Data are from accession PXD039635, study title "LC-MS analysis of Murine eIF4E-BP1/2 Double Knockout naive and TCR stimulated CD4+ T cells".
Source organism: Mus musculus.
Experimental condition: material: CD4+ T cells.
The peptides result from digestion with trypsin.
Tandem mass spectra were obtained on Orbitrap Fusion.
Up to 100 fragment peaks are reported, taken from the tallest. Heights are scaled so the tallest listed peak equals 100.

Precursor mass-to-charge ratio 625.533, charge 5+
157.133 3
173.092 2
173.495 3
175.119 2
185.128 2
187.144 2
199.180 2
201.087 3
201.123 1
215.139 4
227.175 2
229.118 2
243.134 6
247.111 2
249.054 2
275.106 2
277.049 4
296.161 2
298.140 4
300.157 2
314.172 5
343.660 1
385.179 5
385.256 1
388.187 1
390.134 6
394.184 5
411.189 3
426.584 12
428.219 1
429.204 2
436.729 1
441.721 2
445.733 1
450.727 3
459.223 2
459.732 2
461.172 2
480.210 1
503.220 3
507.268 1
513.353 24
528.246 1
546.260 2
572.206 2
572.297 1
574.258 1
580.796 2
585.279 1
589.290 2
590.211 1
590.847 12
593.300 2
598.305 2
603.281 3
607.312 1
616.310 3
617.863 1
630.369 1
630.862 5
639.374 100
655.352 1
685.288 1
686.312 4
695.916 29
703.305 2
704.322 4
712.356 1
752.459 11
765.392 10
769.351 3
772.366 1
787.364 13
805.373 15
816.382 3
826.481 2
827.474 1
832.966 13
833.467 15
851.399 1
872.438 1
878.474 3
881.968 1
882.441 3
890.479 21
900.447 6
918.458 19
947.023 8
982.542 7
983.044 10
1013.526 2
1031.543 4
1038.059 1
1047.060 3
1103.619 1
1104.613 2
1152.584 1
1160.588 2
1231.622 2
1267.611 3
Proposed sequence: KDGSASGTTLLEALDC[+58.0055]ILPPTRPTDKPLR
Confidence in the match: almost certain, 99%
Formula: C134H227N37O46S | Monoisotopic mass: 3122.6282 Da | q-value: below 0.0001 | From protein: Elongation factor 1-alpha 1 (Eef1a1, P10126) | Neutral mass: 3122.629 Da
Fragment ions: 157.133 = AL-CO internal | 173.092 = EA-CO internal | 175.119 = y1 | 185.128 = AL internal | 187.144 = TL-CO internal | 199.180 = LL-CO internal | 201.087 = EA internal | 201.123 = LD-CO internal | 215.139 = TL internal | 227.175 = LL internal | 229.118 = LD internal | 243.134 = LE internal | 247.111 = C[+58.0055]I-CO internal | 249.054 = DC[+58.0055]-CO internal | 275.106 = C[+58.0055]I internal | 277.049 = DC[+58.0055] internal | 296.161 = PPT internal | 300.157 = ALD internal | 314.172 = LEA internal | 343.660 = b8-H2O^2 | 385.256 = y3 | 388.187 = b4 | 390.134 = LDC[+58.0055] internal | 394.184 = b9-H2O^2 | 426.584 = y11^3 | 450.727 = b10-H2O^2 | 459.223 = b5 | 459.732 = b10^2 | 461.172 = ALDC[+58.0055] internal | 503.220 = LDC[+58.0055]I internal | 507.268 = b11-H2O^2 | 513.353 = y4 | 528.246 = b6-H2O | 546.260 = b6 | 580.796 = b12^2 | 590.847 = y10^2 | 603.281 = b7 | 607.312 = b13-H2O^2 | 616.310 = b13^2 | 630.369 = y11-H2O^2 | 630.862 = y11-NH3^2 | 639.374 = y11^2 | 686.312 = b8-H2O | 695.916 = y12^2 | 704.322 = b8 | 752.459 = y13^2 | 787.364 = b9-H2O | 805.373 = b9 | 826.481 = y7 | 832.966 = y14^2 | 833.467 = y14^2 iso1 | 881.968 = y15-NH3^2 | 890.479 = y15^2 | 900.447 = b10-H2O | 918.458 = b10 | 947.023 = y16^2 | 982.542 = y17^2 | 983.044 = y17^2 iso1 | 1013.526 = b11-H2O | 1031.543 = b11 | 1038.059 = y18-H2O^2 | 1047.060 = y18^2 | 1160.588 = b12 | 1231.622 = b13